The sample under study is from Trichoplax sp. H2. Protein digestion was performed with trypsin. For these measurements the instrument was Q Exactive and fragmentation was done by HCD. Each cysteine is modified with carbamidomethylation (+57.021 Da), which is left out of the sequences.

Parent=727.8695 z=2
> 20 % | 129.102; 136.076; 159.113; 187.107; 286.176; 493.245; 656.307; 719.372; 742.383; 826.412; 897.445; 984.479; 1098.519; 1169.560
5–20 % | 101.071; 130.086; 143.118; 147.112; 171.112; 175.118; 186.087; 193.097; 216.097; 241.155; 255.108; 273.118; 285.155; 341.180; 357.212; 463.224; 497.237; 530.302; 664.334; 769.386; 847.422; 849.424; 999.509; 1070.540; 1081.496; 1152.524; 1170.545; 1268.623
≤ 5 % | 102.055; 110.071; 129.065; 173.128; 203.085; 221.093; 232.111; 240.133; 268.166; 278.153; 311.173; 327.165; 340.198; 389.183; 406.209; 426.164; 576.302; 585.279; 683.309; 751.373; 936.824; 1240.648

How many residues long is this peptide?
14 residues.

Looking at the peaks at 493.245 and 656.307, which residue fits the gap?
The separation is 163.062, consistent with tyrosine (Y) at residue mass 163.063.

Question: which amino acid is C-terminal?
Lysine, K.

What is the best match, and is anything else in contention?
SVVANSAGLYSQMK
Est. probability: 0.99
Could also be: none in contention

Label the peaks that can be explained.
b2+ 187.107
a2+ 159.113
b3+ 286.176
y10+ 1098.519
y11+ 1169.560
y7+ 826.412
y4+ 493.245
y9+ 984.479
y1-H2O+ 129.102
Y immonium 136.076
y8+ 897.445
y5+ 656.307
int(VA-CO) 143.118
y1+ 147.112
y11-NH3+ 1152.524
int(VA) 171.112
y12+ 1268.623
int(ANS) 273.118
y6+ 769.386
b4+ 357.212
y1-NH3+ 130.086
int(AN) 186.087
int(ANS-H2O) 255.108
int(VAN) 285.155
int(SQ) 216.097
Q immonium 101.071
y10-NH3+ 1081.496
y3+ 406.209
y3-NH3+ 389.183
b3-H2O+ 268.166
y6-H2O+ 751.373
y2+ 278.153
y11++ 585.279
int(AG) 129.065

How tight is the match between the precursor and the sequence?
+0.6 ppm, based on a calculated m/z of 727.8690.

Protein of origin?
Long-chain-fatty-acid--CoA ligase (TRIADDRAFT_50825, B3S7J0, Trichoplax adhaerens), residues 232 to 245.

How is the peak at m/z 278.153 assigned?
m/z 278.153, ion y2+, the last 2 residues (MK), charge 1+.